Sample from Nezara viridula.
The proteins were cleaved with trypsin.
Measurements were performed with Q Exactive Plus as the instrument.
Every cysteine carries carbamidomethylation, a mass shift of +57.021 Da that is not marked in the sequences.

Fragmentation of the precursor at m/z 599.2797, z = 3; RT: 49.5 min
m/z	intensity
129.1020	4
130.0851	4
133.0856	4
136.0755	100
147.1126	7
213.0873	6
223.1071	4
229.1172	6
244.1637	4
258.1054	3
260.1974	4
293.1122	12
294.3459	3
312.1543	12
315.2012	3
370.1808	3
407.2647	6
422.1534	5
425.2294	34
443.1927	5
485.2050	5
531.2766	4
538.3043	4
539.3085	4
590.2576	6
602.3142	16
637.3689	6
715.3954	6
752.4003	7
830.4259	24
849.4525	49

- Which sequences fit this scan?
  YEEFAGSYPDVMFLK
Confidence in the match: almost certain

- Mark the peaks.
    129.1020 y1-H2O
  130.0851 y1-NH3
  136.0755 Y immonium
  147.1126 y1
  213.0873 internal PD
  260.1974 y2
  293.1122 b2
  312.1543 internal PDV
  407.2647 y3
  422.1534 b3
  425.2294 y7++
  443.1927 internal PDVM
  538.3043 y4
  637.3689 y5
  752.4003 y6
  849.4525 y7

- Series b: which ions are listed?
  b2 and b3.

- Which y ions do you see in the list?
  y1, y2, y3, y4, y5, y6 and y7.

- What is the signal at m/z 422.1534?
  The peak at m/z 422.1534 is the ion b3, which here means the first 3 residues (YEE), charge 1+.